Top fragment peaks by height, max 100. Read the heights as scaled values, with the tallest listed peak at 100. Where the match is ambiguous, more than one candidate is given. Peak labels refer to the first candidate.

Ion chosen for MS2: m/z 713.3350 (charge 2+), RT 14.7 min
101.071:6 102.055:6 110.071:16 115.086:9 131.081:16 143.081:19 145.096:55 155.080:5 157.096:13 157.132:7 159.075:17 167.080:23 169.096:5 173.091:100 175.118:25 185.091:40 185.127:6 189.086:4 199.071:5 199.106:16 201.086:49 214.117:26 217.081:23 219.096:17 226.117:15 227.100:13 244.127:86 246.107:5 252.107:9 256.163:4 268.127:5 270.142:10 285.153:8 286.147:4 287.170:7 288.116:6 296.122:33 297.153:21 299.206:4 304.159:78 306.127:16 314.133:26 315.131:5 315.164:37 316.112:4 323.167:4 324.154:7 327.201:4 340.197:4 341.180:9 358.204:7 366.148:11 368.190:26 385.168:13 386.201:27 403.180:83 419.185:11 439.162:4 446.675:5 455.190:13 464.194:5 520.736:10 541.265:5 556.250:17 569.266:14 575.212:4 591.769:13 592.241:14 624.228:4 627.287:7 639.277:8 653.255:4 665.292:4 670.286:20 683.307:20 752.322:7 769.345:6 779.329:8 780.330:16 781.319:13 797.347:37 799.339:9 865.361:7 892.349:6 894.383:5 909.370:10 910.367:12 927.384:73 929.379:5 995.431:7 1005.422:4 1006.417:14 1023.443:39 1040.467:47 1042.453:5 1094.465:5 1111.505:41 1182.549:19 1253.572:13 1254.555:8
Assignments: y1 = 175.118, y2 = 304.159, y3 = 419.185, y5 = 670.286, y7 = 927.384, y7(2+) = 464.194, y8 = 1040.467, y8(2+) = 520.736, y9 = 1111.505, y10 = 1182.549, y10(2+) = 591.769, y11 = 1253.572, y11(2+) = 627.287, b2 = 173.091, b3 = 244.127, b4 = 315.164, b5 = 386.201, y2-H2O = 286.147, y5-NH3 = 653.255, y6-H2O = 780.330, y6-NH3 = 781.319, y7-H2O = 909.370, y7-NH3 = 910.367, y7-H2O(2+) = 455.190, y8-NH3 = 1023.443, b2-H2O = 155.080, b3-H2O = 226.117, b4-H2O = 297.153, b5-H2O = 368.190, a2 = 145.096, a4 = 287.170, a5 = 358.204, internal AA-CO = 115.086, internal AA = 143.081, internal AI-CO = 157.132, internal AI = 185.127, internal AAA = 214.117, internal NH = 252.107, internal AAI = 256.163, internal AAAA = 285.153, internal AAAI = 327.201, immonium Q = 101.071, immonium E = 102.055, immonium H = 110.071
Candidate: TAAAAIEQNHDER 0.99
Mods: none | Molecular formula: C57H92N20O23 | Error: -6.3 ppm | Backbone bonds with an ion: 9 of 12 | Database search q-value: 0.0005 | Taxon: Nitrospira moscoviensis
Apparently also in the isolation window: SASSVHNNPEPSEA/2 at m/z 713.31, with b2 = 159.075, y2 = 219.096, b3 = 246.107, y3 = 306.127, y4 = 403.180, b6 = 569.266, b7 = 683.307, b8 = 797.347

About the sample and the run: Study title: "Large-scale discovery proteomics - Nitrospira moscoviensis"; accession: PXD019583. Sample source (organism): Nitrospira moscoviensis. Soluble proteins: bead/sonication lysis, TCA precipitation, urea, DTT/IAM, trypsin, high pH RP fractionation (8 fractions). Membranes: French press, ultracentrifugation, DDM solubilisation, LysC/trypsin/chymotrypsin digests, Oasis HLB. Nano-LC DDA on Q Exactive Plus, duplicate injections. Sample details: run type: fraction series; strain: M-1; genome: NZ_CP011801.1; material: cells; medium: NOB mineral salts medium with nitrite; setting: membrane bioreactor, steady state; extract: soluble protein fraction, high pH reversed-phase fractionated; fraction: high pH fraction 1. Proteolysis: trypsin.